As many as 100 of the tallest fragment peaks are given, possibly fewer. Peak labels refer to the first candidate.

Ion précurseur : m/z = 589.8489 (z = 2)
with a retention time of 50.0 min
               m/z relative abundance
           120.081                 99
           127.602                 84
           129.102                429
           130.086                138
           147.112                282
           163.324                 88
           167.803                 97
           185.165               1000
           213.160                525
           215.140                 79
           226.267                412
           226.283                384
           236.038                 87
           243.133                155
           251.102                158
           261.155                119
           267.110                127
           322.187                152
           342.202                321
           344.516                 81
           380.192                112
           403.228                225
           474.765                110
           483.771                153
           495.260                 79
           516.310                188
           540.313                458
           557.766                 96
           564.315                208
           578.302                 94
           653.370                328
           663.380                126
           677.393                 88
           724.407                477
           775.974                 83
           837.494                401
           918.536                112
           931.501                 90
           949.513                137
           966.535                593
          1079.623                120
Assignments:
129.10 → y1-H2O
130.09 → y1-NH3
147.11 → y1
185.17 → a2
213.16 → b2
215.14 → internal LE-CO
243.13 → internal LE
261.16 → y2
322.19 → internal LAH
342.20 → b3
403.23 → y4
474.77 → y9-H2O++
483.77 → y9++
516.31 → y5
540.31 → y10++
653.37 → y6
663.38 → b6
724.41 → y7
837.49 → y8
918.54 → b9
949.51 → y9-NH3
966.54 → y9
1079.62 → y10
Matches:
1) VLELAHIAANK (99%)
Mods: none
Theoretical neutral mass: 1177.6819 Da
Precursor error: +1.1 ppm
Explained intensity: 73%
Backbone bonds with an ion: 9 of 10
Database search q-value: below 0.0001
Organism: Chlamydomonas reinhardtii
Order taken from the database: none

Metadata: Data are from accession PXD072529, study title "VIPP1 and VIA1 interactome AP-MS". The study covers Synechocystis sp. PCC 6803 and Chlamydomonas reinhardtii. Digestion enzyme: trypsin. Fragmentation = HCD.